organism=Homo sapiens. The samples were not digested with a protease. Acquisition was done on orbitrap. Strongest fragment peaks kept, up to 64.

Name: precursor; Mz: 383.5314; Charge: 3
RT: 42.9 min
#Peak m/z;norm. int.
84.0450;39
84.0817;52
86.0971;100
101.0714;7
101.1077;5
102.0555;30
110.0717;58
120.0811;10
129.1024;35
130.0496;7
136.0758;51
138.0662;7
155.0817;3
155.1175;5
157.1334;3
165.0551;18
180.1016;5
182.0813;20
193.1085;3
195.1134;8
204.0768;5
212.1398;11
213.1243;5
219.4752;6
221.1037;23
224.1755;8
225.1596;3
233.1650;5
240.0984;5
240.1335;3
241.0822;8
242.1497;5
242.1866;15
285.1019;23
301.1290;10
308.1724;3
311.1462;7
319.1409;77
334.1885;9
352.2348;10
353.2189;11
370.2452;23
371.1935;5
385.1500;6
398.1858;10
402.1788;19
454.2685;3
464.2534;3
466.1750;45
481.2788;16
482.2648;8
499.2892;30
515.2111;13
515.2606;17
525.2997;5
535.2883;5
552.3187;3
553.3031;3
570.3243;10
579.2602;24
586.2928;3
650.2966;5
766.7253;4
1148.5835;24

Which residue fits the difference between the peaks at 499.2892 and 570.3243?
The residue mass of alanine (A) is 71.0371, which matches the gap of 71.0351.

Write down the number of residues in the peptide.
Peptide length = 9 residues.

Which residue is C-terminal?
Tyrosine (Y).

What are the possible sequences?
KLQEALM[Oxidation]HY (99%)

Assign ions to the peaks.
E-H2O immonium = 84.0450, K-NH3 immonium = 84.0817, L/I immonium = 86.0971, Q immonium = 101.0714, a1 = 101.1077, E immonium = 102.0555, H immonium = 110.0717, Y immonium = 136.0758, y1 = 182.0813, b2-H2O = 224.1755, b2-NH3 = 225.1596, internal-LQ = 242.1497, b2 = 242.1866, internal-M[Oxidation]H = 285.1019, y2-H2O = 301.1290, y2 = 319.1409, b3-H2O = 352.2348, b3-NH3 = 353.2189, b3 = 370.2452, internal-LQE = 371.1935, internal-LM[Oxidation]H = 398.1858, y3-CH4SO = 402.1788, y3 = 466.1750, b4-H2O = 481.2788, b4-NH3 = 482.2648, b4 = 499.2892, y4-CH4SO = 515.2606, b5-H2O = 552.3187, b5-NH3 = 553.3031, b5 = 570.3243, y4 = 579.2602, y5 = 650.2966, precursor = 1148.5835

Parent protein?
UDP-N-acetylglucosamine--peptide N-acetylglucosaminyltransferase 110 kDa subunit (OGT, O15294), residues 376 to 384.

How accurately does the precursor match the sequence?
Against the calculated m/z of 383.5305, the error is +2.4 ppm.

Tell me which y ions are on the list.
y1, y2, y3, y4 and y5.